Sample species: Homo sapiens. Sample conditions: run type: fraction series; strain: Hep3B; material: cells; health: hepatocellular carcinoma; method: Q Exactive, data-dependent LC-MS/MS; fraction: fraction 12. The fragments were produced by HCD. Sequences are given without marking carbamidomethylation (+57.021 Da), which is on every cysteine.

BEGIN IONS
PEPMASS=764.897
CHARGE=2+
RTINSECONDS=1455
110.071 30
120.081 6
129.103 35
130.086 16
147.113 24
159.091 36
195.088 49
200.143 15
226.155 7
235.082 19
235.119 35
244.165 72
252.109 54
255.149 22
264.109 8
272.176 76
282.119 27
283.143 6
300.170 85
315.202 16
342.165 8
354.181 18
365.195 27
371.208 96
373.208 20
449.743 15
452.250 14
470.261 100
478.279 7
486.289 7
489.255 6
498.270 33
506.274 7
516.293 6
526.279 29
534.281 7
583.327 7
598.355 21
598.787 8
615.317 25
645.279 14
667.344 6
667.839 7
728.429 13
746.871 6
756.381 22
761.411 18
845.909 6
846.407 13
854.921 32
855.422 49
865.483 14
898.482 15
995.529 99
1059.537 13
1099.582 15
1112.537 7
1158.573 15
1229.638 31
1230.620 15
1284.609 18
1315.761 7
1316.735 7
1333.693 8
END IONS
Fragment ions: y1 +K at 147.113; y3 +PE at 373.208; y4 +P at 470.261; y5 +K at 598.355; y6 +Y at 761.411; y7 +H at 898.482; y7^2 at 449.743; y8 +P at 995.529; y8^2 at 498.270; y10 +AY at 1229.638; y10^2 at 615.317; b2 +WL at 300.170; b3 +A at 371.208; b8 at 1059.537; y1-H2O at 129.103; y1-NH3 at 130.086; y4-H2O at 452.250; a2 at 272.176; p-NH3^2 at 756.381; int KP at 226.155; int PH at 235.119; int PHYK at 526.279; H immonium at 110.071; W immonium at 159.091
Interpretation: WLAYPHYKPPEK
How sure: very likely
Elemental formula: C76H105N17O17
Monoisotopic mass: 1527.7874 Da
Backbone bonds with an ion: 9 of 11
Protein match: Prenylcysteine oxidase 1 (PCYOX1, Q9UHG3)
Residues: 433-444
Organism: Homo sapiens
Precursor neutral mass: 1527.779 Da